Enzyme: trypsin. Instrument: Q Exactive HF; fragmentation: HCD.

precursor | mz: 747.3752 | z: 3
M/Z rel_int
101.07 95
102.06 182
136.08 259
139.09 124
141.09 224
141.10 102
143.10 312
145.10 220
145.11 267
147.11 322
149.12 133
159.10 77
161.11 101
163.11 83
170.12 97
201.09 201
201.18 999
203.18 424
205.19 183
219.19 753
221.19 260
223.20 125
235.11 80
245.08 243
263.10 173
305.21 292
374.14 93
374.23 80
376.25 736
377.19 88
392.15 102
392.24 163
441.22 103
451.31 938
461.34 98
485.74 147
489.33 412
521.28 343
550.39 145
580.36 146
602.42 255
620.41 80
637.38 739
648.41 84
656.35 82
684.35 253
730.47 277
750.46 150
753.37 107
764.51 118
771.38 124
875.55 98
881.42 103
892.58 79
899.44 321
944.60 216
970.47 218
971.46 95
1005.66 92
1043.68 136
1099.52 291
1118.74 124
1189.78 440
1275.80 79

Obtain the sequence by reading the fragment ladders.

A neutral mass of 2239.104 Da follows from the precursor at m/z 747.3752 with charge 3+.

y series, reading in from the C-terminus, initial value water plus a proton (19.018):
y1 451.31: +432.29 = K(+304.21)
y2 580.36: +129.05 = E
y3 637.38: +57.02 = G
y4 750.46: +113.08 = L/I
From the last y ion to the whole peptide (MH+): 1489.65 = unidentified residues

b ions in order from the N-terminus, measured from a proton (1.007):
b1 392.24: +391.23 = S with the terminal +304.21
b2 521.28: +129.04 = E
b3 684.35: +163.07 = Y
b4 771.38: +87.03 = S
b5 899.44: +128.06 = Q
b6 970.47: +71.03 = A
b7 1099.52: +129.05 = E

Given the precursor mass, the b ion at 1099.52 and the y ion at 750.46 break bonds that are 391.14 apart: unidentified residues

What the steps support is (+304.21)-SEYSQAE[391.14 Da]LGEK(+304.21); they leave the rest open. I and L are not distinguished.

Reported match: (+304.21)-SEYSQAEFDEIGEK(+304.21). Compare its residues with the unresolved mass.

Gap 391.14 -> FDE (391.138)
Its calculated mass is 2239.111 Da, and the precursor gives 2239.104.

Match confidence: 99%
Ion assignments: 101.07 -> imm Q, 102.06 -> imm E, 136.08 -> imm Y, 305.21 -> intact tag, 392.15 -> internal-EFD, 392.24 -> b1, 451.31 -> y1, 521.28 -> b2, 580.36 -> y2, 637.38 -> y3, 656.35 -> a3, 684.35 -> b3, 750.46 -> y4, 753.37 -> b4-H2O, 771.38 -> b4, 881.42 -> b5-H2O, 899.44 -> b5, 970.47 -> b6, 1099.52 -> b7